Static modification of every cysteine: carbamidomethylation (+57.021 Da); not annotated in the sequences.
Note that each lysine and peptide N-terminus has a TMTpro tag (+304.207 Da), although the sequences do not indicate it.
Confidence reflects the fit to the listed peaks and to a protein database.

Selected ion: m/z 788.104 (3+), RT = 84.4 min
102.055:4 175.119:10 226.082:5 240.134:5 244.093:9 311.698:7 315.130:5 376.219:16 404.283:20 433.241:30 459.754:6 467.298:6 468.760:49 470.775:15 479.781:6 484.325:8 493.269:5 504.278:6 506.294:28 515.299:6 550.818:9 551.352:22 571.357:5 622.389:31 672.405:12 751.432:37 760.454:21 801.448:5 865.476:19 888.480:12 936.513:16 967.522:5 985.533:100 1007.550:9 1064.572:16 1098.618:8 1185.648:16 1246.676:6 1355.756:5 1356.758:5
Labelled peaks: 175.119 -> y1 +R, 484.325 -> y4 +PLV, 571.357 -> y5 +S, 672.405 -> y6 +T, 801.448 -> y7 +E, 888.480 -> y8 +S, 985.533 -> y9 +P, 493.269 -> y9^2, 1098.618 -> y10 +L, 1185.648 -> y11 +S, 1355.756 -> y13 +GL, 404.283 -> b1 +V, 551.352 -> b2 +F, 622.389 -> b3 +A, 751.432 -> b4 +E, 865.476 -> b5 +N, 936.513 -> b6 +A, 1007.550 -> b7 +A, 1064.572 -> b8 +G, 467.298 -> y4-17, 967.522 -> y9-18, 1246.676 -> b10-18, 226.082 -> int(EN-18), 244.093 -> int(EN), 315.130 -> int(AEN), 102.055 -> E immonium, 1356.758 -> y13 isotope
Ranked matches:
1. VFAENAAGLSLPSETSPLVR	99%
Modified residues: only the fixed ones
Formula: C99[13C]7H173N25[15N]2O33
Monoisotopic mass: 2361.2865 Da
Backbone bonds with an ion: 17 of 19
Protein: Titin (Ttn, A2ASS6)
Location: 27846-27865
Protein's organism: Mus musculus
Neutral mass: 2361.290 Da
Order not shown by the fragments: P17-V19

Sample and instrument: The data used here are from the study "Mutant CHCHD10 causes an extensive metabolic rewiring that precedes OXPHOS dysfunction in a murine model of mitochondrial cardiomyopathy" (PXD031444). Organism(s): Mus musculus. Experimental condition: material: heart. Proteolysis: trypsin. Run on Orbitrap Fusion Lumos, fragmented with HCD.